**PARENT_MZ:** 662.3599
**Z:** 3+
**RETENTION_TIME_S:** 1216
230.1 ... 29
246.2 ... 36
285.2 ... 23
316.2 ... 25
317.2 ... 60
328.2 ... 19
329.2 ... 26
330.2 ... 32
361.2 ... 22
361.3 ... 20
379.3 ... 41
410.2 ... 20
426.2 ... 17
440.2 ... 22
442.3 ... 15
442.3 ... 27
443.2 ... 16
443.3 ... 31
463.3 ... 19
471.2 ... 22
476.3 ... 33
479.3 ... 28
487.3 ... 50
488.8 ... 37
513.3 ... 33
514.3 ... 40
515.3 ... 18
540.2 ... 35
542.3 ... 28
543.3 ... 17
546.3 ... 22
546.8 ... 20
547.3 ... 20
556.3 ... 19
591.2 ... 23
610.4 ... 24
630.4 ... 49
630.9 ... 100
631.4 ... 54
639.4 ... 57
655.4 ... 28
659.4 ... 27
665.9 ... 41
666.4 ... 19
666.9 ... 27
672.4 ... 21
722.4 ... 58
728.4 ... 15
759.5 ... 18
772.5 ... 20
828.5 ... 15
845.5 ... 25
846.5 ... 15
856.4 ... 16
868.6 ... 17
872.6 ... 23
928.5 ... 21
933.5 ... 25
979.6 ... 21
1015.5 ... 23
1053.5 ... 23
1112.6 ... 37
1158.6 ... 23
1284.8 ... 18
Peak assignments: 246.2 = y2 | 328.2 = b3 | 330.2 = y6++ | 361.2 = y3 | 426.2 = b4-NH3 | 443.3 = b4 | 542.3 = b5 | 546.3 = y9++ | 630.4 = y11++ | 655.4 = b6 | 659.4 = y6 | 665.9 = y12++ | 722.4 = y13++ | 828.5 = y7-NH3 | 845.5 = y7 | 846.5 = y7 iso1
Likeliest peptide: NVNDVIAPAFVK(cm)ANIDVK (likely, 75%)

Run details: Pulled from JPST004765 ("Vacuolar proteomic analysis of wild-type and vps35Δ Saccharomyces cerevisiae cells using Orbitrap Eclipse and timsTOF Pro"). Sample species: Saccharomyces cerevisiae. Vacuoles isolated from stationary-phase yeast cells; label-free LC-MS/MS acquired on Orbitrap Eclipse and timsTOF Pro for cross-validation. Sample conditions: strain: BY4741; material: isolated vacuoles; genotype: vps35 deletion; time: stationary phase. Digestion of the proteins employed trypsin. Fragments were measured at unit resolution, so match them within 0.5 m/z.